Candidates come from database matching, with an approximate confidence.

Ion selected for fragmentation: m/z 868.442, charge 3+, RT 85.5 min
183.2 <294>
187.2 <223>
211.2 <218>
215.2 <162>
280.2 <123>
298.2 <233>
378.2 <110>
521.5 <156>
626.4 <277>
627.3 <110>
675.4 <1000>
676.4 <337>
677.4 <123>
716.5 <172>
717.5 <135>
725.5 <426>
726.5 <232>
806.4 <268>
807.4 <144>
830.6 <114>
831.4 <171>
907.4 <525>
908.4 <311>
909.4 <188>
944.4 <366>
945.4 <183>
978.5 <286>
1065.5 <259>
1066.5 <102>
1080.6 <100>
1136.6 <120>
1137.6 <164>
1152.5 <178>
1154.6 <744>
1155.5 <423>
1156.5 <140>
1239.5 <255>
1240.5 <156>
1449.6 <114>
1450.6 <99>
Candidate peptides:
* TLSSGPSSNLPLPLSSSATMPSIQCK, probability 99%
Bonds covered: 13 of 25
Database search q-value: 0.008
Precursor neutral mass: 2602.304 Da
Residues the ladder does not order: T1-L2, S3-N9, P11-L12, P21-I23, Q24-K26
Peak assignments: 675.4: y6, 1154.6: b12, 907.4: y8, 725.5: y14++, 1155.5: b12 M+1, 944.4: b10, 676.4: y6 M+1, 908.4: y8 M+1, 978.5: y9, 626.4: b13++, 806.4: y7, 1065.5: y10, 1239.5: y12, 187.2: a2, 945.4: b10 M+1, 1152.5: y11, 716.5: y14-H2O++, 831.4: b9, 1137.6: b12-NH3, 215.2: b2, 1240.5: y12 M+1, 807.4: y7 M+1, 1136.6: b12-H2O, 830.6: y16++, 1449.6: y14, 378.2: y3, 1066.5: y10 M+1, 1450.6: y14 M+1

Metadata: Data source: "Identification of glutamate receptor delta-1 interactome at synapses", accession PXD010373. Organism: Mus musculus. Digest: trypsin. Precursors were fragmented using HCD; instrument: Orbitrap Fusion Lumos. Fragments were measured at unit resolution, so match them within 0.5 m/z.